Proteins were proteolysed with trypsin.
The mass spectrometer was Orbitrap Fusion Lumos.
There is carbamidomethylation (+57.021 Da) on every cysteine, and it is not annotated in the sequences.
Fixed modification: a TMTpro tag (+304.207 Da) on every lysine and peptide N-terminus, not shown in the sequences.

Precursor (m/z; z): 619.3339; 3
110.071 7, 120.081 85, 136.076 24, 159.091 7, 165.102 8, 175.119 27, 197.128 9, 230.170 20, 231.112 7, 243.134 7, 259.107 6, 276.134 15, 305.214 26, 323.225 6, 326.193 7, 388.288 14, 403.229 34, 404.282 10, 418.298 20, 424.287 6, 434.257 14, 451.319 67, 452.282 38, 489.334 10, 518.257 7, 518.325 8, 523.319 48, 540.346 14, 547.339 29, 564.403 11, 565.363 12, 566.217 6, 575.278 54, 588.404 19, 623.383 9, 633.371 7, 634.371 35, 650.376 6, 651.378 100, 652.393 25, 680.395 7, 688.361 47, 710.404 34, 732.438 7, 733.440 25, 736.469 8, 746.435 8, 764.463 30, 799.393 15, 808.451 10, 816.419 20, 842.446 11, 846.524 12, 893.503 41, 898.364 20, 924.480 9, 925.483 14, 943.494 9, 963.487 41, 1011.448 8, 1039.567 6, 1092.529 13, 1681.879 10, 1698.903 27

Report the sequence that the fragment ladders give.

The neutral mass calculated from the precursor m/z 619.3339 and charge 3+ is 1854.980 Da.

y series, C-terminal end first, starting from the mass of water plus a proton (19.018):
y1 175.119: +156.101 = R
y3 403.229: +228.110 = a gap that fits D + L/I, or E + V, or M + P (order open)
y4 518.257: +115.028 = D
y5 575.278: +57.021 = G
y6 688.361: +113.083 = L/I
y7 816.419: +128.058 = Q
y8 963.487: +147.068 = F
y9 1092.529: +129.042 = E
From the end of the y ladder to the whole peptide (MH+): 763.46 = residues not identified by this step

b ladder, read from the N-terminal end, beginning with a proton (1.007):
b1 452.282: +451.275 = F with the terminal +304.21
b2 523.319: +71.037 = A
b3 651.378: +128.059 = Q
b4 764.463: +113.085 = L/I
b5 893.503: +129.040 = E
b(n) 1681.879: +788.376 = residues not identified by this step
From the last b ion to the whole peptide (MH+ - H2O): 156.10 = R

Putting the steps together: FAQLEFQLGD[228.110 Da]R. This is not a full sequence. Read L as L or I.

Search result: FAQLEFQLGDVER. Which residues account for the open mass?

Gap 228.110 -> VE (228.111)
Whole peptide: calculated 1854.980 Da, measured 1854.980.

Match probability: 0.99
What each peak is:
120.081 → Imm-F
175.119 → y1
243.134 → internal LE
276.134 → internal FQ
305.214 → tag ion
403.229 → y3
424.287 → a1
452.282 → b1
518.257 → y4
523.319 → b2
575.278 → y5
623.383 → a3
633.371 → b3-H2O
651.378 → b3
688.361 → y6
736.469 → a4
764.463 → b4
799.393 → y7-NH3
816.419 → y7
893.503 → b5
963.487 → y8
1092.529 → y9
1681.879 → b12
Likely co-fragmented peptide: ITDVIIGFQACCR (3+, m/z 619.66): y4 566.217, b3 634.371, b4 733.440, b5 846.524, y7 898.364, y8 1011.448